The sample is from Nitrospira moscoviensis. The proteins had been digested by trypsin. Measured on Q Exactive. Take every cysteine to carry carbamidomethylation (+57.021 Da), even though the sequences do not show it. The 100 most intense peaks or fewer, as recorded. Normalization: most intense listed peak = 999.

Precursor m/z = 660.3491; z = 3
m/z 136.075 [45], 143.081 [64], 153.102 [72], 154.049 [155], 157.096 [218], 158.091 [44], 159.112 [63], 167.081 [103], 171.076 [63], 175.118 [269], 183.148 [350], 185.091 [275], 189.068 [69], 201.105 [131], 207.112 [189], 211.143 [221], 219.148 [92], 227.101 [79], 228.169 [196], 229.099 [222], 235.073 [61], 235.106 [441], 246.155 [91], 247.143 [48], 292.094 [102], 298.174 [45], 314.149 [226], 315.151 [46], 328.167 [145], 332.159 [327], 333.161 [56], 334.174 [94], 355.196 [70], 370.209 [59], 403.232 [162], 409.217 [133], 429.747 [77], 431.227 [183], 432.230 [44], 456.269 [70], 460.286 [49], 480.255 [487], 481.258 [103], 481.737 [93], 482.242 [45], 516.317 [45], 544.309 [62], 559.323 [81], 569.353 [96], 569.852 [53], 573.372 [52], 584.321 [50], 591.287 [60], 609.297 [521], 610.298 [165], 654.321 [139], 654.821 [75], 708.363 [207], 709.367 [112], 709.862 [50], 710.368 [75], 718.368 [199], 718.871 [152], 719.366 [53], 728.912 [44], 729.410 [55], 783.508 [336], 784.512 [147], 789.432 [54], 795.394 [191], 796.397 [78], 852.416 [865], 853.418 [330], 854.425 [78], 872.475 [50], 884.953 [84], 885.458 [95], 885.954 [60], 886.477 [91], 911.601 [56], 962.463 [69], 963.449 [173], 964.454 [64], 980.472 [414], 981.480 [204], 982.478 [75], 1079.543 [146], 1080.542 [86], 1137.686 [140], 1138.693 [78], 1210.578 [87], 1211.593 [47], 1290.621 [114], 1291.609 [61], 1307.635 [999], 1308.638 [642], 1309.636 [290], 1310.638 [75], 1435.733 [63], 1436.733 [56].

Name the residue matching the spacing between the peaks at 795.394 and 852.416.
The separation is 57.022, consistent with glycine (G) at residue mass 57.021.

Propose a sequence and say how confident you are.
LPSFVKPMVQGSVEAYAR [0.99]

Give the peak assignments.
136.075  immonium Y
157.096  internal PS-CO
158.091  y1-NH3
167.081  internal PS-H2O
175.118  y1
183.148  a2
185.091  internal PS
201.105  internal PM-CO
207.112  internal SF-CO
211.143  b2
219.148  internal FV-CO
228.169  internal VK
229.099  internal PM
235.106  internal SF
246.155  y2
247.143  internal FV
298.174  b3
314.149  internal PSF-H2O
315.151  internal PSF-H2O isotope
328.167  internal PMV
332.159  internal PSF
333.161  internal PSF isotope
334.174  internal SFV
409.217  y3
431.227  internal PSFV
432.230  internal PSFV isotope
480.255  y4
481.258  y4 isotope
481.737  y9-H2O++
482.242  y9-H2O++ isotope
516.317  a5
544.309  b5
559.323  internal PSFVK
591.287  y5-H2O
609.297  y5
610.298  y5 isotope
654.321  y12++
654.821  y12++ isotope
708.363  y6
709.367  y6 isotope
710.368  y6 2nd isotope
718.368  y13++
718.871  y13++ isotope
795.394  y7
796.397  y7 isotope
852.416  y8
853.418  y8 isotope
854.425  y8 2nd isotope
884.953  y16++
885.458  y16++ isotope
885.954  y16++ 2nd isotope
962.463  y9-H2O
963.449  y9-NH3
964.454  y9-NH3 isotope
980.472  y9
981.480  y9 isotope
982.478  y9 2nd isotope
1079.543  y10
1080.542  y10 isotope
1210.578  y11
1307.635  y12
1308.638  y12 isotope
1309.636  y12 2nd isotope
1310.638  y12 3rd isotope
1435.733  y13
1436.733  y13 isotope